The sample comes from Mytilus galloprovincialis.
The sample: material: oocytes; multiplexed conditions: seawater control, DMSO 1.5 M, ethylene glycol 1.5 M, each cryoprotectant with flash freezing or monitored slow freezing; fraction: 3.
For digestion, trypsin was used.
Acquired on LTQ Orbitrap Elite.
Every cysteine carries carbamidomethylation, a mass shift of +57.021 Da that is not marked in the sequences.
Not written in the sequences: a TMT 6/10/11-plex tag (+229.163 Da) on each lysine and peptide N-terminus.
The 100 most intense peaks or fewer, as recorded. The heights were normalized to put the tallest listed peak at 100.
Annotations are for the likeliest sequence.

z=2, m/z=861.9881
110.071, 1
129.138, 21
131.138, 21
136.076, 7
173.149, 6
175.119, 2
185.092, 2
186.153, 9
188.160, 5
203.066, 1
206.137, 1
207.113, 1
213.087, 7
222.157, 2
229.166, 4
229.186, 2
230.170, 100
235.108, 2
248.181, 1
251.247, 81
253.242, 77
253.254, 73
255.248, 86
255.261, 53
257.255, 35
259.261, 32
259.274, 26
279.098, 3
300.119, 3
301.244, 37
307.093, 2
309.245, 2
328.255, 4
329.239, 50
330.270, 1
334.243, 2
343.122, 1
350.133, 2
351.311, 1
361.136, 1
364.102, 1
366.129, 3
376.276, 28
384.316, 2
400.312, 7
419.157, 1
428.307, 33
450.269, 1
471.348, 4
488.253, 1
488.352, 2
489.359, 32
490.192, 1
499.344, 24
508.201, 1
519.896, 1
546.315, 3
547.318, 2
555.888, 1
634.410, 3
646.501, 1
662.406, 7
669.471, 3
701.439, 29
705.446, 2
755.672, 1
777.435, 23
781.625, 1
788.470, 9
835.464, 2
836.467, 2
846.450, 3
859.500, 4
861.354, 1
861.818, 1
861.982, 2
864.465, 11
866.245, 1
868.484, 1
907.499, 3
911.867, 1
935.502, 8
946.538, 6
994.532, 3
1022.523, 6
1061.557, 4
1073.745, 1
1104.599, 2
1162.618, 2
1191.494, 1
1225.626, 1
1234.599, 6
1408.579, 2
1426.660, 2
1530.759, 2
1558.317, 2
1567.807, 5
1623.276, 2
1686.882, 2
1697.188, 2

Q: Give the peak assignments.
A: y1 376.276, y2 489.359, y4 701.439, y5 788.470, y6 859.500, y7 946.538, y8 1061.557, b1 329.239, b2 428.307, b3 499.344, b4 662.406, b5 777.435, b6 864.465, b7 935.502, b6-18 846.450, a1 301.244, a2 400.312, a3 471.348, a4 634.410, a6 836.467, precursor^2 861.982, int(SPN(+0.98)) 300.119, int(AYD) 350.133, int(DSAS) 361.136, int(YDS) 366.129, immonium Y 136.076, whole tag 230.170, reporter ion 129.138, reporter ion 131.138

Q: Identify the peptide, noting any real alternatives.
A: {"VVAYDSASPN(+0.98)IK": 0.98}